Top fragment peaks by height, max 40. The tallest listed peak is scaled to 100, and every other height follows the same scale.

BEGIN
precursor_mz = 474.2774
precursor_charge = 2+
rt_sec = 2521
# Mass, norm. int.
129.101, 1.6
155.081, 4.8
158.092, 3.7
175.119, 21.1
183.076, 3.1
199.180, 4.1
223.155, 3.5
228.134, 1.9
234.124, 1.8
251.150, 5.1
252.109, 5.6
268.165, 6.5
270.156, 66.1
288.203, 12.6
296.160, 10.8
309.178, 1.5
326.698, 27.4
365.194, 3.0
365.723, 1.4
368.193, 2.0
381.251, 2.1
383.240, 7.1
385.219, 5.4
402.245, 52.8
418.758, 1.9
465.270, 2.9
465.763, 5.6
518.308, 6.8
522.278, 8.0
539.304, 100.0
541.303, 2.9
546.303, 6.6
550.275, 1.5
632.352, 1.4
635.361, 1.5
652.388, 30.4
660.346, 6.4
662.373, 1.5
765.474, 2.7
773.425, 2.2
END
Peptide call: (-17.03)-QALLHINR 75%
Neutral mass: 946.540 Da
Fragment matches: 539.304: y4 | 270.156: y4^2 | 402.245: y3 | 652.388: y5 | 326.698: y5^2 | 175.119: y1 | 296.160: b3 | 522.278: y4-NH3 | 383.240: y6^2 | 518.308: a5 | 546.303: b5 | 268.165: a3 | 465.763: precursor-NH3^2 | 385.219: y3-NH3 | 251.150: internal LH | 155.081: a2 | 158.092: y1-NH3 | 223.155: internal LH-CO | 183.076: b2 | 365.194: internal HIN | 465.270: precursor-H2O^2 | 765.474: y6 | 773.425: b7 | 228.134: internal IN | 418.758: y7^2 | 635.361: y5-NH3

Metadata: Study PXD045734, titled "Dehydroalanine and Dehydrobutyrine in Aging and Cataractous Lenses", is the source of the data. The sample analysed here came from Homo sapiens. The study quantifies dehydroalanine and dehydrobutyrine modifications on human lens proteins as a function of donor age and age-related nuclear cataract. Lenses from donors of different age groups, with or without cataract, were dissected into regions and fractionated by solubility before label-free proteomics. Conditions of this sample: material: lens fiber cells; extract: urea-insoluble fraction; lens region: cortex. The digest was prepared with trypsin. Spectra were acquired by HCD fragmentation; the instrument was Q Exactive.